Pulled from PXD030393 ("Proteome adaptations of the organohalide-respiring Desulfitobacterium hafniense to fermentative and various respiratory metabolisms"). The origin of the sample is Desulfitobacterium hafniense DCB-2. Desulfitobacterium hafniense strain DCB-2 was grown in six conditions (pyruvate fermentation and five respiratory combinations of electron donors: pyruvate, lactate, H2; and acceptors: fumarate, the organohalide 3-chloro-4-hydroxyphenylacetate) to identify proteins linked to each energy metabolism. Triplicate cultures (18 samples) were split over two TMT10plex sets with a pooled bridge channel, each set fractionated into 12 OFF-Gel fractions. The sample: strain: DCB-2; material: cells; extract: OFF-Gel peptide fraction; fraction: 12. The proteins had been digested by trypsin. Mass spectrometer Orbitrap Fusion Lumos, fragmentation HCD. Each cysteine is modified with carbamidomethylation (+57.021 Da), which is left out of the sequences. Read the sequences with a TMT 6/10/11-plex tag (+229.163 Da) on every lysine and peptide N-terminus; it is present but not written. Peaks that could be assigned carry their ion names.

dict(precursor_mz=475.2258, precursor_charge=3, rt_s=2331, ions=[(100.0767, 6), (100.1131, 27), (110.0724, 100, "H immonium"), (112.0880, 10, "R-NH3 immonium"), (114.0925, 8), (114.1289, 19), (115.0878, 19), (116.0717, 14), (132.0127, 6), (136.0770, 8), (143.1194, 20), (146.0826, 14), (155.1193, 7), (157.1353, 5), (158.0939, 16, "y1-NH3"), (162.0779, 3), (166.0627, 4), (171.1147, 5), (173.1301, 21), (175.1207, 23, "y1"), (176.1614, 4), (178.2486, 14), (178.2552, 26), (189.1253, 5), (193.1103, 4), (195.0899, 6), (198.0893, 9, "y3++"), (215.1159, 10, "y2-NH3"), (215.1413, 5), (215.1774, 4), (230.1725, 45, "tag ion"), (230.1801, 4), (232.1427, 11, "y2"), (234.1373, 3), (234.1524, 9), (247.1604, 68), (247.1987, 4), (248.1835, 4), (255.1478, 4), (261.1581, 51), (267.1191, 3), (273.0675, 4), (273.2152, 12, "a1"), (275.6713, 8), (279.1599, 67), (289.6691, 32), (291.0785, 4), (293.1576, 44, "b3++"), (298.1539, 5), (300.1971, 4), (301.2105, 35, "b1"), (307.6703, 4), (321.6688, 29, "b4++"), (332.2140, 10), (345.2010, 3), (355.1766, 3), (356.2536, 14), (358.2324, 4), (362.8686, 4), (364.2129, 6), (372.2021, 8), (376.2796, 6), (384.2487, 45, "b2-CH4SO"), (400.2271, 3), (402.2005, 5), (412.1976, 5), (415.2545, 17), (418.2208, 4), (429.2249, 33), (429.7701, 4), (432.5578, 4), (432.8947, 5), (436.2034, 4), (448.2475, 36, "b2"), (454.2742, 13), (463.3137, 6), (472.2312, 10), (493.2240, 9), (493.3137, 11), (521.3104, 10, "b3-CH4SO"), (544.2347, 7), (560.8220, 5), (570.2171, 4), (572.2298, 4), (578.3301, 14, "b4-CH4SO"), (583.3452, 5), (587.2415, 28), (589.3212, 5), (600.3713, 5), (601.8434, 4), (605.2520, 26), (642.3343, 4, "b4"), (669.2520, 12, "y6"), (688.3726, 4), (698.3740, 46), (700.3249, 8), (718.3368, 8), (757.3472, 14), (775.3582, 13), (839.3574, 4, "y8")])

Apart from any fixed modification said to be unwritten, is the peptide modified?
Yes: oxidation on M2 and dioxidation on M9.

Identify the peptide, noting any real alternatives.
AM[+15.9949]HGLCGGM[+31.9898]GR (good)

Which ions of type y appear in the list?
y1, y2, y3, y6 and y8.

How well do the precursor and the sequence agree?
Theory gives m/z 475.2196; the error is then +13.1 ppm.